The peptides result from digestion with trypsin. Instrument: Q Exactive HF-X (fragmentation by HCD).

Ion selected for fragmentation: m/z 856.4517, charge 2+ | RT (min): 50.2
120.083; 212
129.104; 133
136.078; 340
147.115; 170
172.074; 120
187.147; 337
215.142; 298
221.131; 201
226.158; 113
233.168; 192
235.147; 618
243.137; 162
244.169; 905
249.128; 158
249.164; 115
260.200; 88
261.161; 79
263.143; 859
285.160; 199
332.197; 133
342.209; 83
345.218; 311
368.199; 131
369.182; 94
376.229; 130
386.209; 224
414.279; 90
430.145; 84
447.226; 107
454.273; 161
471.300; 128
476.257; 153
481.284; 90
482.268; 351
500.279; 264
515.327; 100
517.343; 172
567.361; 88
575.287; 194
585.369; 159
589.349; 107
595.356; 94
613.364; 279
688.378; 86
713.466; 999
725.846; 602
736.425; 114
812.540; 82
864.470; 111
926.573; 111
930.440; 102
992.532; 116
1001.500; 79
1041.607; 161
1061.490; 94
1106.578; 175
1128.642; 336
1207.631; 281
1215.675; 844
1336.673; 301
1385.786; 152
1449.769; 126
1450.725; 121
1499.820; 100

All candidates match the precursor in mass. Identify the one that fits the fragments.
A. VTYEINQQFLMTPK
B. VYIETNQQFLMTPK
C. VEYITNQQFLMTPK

VYIETNQQFLMTPK, choice B. Matched b and y ion counts: 8 for A, 13 for B and 9 for C.

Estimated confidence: confident
Fragment assignments:
immonium F: 120.083
y1-H2O: 129.104
immonium Y: 136.078
y1: 147.115
y2-H2O: 226.158
a2: 235.147
y2: 244.169
b2: 263.143
y3: 345.218
b3: 376.229
y4: 476.257
y5: 589.349
y7: 864.470
y8: 992.532
y9: 1106.578
y10: 1207.631
y11: 1336.673
y12: 1449.769
b12-H2O: 1450.725